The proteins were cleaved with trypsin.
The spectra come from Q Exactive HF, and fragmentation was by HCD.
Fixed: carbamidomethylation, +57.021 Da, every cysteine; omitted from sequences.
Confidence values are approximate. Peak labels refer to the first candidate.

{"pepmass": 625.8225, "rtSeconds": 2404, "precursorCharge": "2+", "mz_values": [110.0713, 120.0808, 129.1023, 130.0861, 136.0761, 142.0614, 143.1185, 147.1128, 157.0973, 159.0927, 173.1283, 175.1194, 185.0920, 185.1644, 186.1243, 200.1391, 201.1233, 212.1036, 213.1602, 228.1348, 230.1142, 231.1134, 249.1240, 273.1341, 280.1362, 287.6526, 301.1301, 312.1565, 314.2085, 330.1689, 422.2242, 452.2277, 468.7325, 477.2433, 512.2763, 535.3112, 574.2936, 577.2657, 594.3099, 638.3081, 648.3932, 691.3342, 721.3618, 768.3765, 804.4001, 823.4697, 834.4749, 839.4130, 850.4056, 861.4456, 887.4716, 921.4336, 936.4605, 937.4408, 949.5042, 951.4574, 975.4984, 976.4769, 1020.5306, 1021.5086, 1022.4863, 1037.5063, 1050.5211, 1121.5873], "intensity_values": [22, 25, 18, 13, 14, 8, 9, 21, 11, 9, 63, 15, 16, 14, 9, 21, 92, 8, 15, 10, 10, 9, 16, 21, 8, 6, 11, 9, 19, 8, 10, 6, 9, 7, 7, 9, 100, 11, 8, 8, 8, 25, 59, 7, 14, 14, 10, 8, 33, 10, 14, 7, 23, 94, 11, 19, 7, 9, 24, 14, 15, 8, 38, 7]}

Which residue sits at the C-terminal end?
Arginine [R].

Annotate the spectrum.
y1 +R (175.12), y5 (477.24), y6 +P (574.29), y6²⁺ (287.65), y7 +F (721.36), y8 +E (850.41), y9 +S (937.44), y10 +L (1050.52), b2 +SL (201.12), b3 +L (314.21), b8 (861.45), b5-H2O (512.28), a2 (173.13), int(PS-CO) (157.10), int(PS) (185.09), int(LSE-H2O) (312.16), int(LSE) (330.17), imm. F (120.08)

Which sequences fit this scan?
SLLSEFPSSAGR - 0.99